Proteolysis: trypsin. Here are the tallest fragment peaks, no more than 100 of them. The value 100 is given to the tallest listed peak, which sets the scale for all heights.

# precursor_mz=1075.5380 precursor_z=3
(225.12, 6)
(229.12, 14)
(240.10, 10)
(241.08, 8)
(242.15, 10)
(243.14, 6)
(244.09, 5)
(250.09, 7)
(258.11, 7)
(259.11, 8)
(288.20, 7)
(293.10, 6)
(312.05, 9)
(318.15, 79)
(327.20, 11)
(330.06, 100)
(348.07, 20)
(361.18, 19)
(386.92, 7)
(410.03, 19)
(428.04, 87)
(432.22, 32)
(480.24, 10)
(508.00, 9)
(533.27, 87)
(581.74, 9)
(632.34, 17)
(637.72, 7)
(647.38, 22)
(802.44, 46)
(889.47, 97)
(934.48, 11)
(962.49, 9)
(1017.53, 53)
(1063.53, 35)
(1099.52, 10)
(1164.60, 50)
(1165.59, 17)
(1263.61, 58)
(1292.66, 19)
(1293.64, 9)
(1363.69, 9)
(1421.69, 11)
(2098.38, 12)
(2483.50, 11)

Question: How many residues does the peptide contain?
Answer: 29 residues in total.

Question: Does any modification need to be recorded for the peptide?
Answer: Negative.

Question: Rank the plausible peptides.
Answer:
#1 KYEIISEAEAEVAEIQEQFQSGLVTAGER - 0.99

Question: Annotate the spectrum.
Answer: EV internal at 229.12; QE-18 internal at 240.10; IQ internal at 242.15; QE internal at 258.11; y3 at 361.18; y4 at 432.22; y5 at 533.27; y6 at 632.34; b5 at 647.38; y8 at 802.44; y9 at 889.47; b8 at 934.48; y10 at 1017.53; b9 at 1063.53; y11 at 1164.60; b11 at 1263.61; y12 at 1292.66; y13 at 1421.69

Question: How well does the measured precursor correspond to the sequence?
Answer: Theoretical m/z = 1075.5368, thus error = +1.1 ppm.

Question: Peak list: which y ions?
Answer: y3, y4, y5, y6, y8, y9, y10, y11, y12 and y13.